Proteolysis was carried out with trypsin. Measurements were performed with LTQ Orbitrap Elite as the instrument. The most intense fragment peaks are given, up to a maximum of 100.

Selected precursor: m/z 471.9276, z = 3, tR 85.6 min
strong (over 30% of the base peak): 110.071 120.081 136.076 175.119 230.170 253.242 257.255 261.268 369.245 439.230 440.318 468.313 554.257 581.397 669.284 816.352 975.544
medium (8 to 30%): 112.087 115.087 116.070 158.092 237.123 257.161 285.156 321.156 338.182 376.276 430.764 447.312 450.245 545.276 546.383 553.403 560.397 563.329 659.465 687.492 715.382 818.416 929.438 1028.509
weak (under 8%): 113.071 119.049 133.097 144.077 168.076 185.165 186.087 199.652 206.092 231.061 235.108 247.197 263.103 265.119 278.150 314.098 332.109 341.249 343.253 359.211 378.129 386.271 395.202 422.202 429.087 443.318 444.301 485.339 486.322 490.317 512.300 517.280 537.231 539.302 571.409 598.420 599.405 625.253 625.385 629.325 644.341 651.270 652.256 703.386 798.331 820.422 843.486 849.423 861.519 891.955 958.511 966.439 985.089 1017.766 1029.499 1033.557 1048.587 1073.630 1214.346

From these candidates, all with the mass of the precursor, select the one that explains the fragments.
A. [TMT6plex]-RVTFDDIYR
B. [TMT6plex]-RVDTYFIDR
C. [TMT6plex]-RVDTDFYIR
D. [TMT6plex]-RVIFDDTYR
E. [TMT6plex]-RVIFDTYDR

D fits best. Looking at matched b and y ions, we get 6 for A, 5 for B, 5 for C, 13 for D and 10 for E.

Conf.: near certain
Assignments: 175.119 = y1, 338.182 = y2, 439.230 = y3, 554.257 = y4, 669.284 = y5, 816.352 = y6, 929.438 = y7, 1028.509 = y8, 386.271 = b1, 485.339 = b2, 598.420 = b3, 430.764 = b5 2+, 975.544 = b6, 158.092 = y1-NH3, 321.156 = y2-NH3, 422.202 = y3-NH3, 537.231 = y4-NH3, 651.270 = y5-H2O, 652.256 = y5-NH3, 468.313 = b2-NH3, 581.397 = b3-NH3, 843.486 = b5-NH3, 958.511 = b6-NH3, 231.061 = DD internal, 235.108 = FD-CO internal, 237.123 = TY-CO internal, 263.103 = FD internal, 265.119 = TY internal, 314.098 = DDT-H2O internal, 332.109 = DDT internal, 378.129 = FDD internal, 112.087 = imm. R-NH3, 120.081 = imm. F, 136.076 = imm. Y, 230.170 = cleaved tag